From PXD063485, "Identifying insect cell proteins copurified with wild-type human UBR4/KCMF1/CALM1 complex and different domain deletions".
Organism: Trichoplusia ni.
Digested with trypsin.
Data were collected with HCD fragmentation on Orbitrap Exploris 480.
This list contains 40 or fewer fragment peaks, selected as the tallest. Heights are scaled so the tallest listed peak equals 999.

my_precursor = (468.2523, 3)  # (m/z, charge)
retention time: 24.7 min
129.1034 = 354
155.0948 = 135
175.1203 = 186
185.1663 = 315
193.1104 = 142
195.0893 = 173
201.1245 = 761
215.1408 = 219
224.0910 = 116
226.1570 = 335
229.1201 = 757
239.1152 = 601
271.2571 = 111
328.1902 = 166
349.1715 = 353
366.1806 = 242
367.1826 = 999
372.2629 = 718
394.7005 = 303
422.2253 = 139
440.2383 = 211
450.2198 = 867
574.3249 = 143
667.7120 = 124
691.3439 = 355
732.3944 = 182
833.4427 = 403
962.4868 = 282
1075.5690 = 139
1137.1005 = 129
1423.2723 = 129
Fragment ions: a2 201.12, b2 229.12, y3 372.26, y8 833.44, y1-H2O 129.10, y9 962.49, y7 732.39, b3 328.19, y5 574.32, y10 1075.57
Hits:
1. VEVLETGTSDPKK: 0.99
Mods: none | Calculated mass: 1401.7351 Da | Intensity explained: 39% | Organism: Trichoplusia ni | Observed mass: 1401.735 Da | Residues whose order the peaks leave open: V1-E2, G7-T8, S9-D10, P11-K13